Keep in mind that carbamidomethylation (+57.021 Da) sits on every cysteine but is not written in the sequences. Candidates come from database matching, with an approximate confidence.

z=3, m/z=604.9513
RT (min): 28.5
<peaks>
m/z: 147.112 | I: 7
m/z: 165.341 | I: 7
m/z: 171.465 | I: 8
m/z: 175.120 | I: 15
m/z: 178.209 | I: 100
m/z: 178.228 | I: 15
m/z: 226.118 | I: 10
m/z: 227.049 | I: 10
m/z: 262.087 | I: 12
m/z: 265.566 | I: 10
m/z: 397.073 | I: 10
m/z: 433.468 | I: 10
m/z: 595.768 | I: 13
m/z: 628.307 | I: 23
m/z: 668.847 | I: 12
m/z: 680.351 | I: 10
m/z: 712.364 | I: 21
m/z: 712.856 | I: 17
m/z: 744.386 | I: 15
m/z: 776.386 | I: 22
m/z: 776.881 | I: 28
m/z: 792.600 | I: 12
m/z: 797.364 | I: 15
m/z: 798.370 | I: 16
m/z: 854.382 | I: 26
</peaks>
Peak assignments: y1 175.12, y10^2+ 668.85, y12^2+ 776.39, b2 262.09, y12-CH4SO^2+ 744.39, y12^2+ 13C 776.88
Best match: TCQSWLSM[+15.9949]TPHRHR, probability 0.90
Mass error: +0.7 ppm | Bonds covered: 3 of 13 | Order not shown by the fragments: T1-C2, Q3-S4, W5-H13

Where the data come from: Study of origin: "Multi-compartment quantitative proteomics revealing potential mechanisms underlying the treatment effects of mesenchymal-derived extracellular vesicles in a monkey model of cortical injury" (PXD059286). Material from Macaca mulatta was analysed. The enzyme used for digestion was trypsin. Mass spectrometer Orbitrap Fusion Lumos, fragmentation HCD.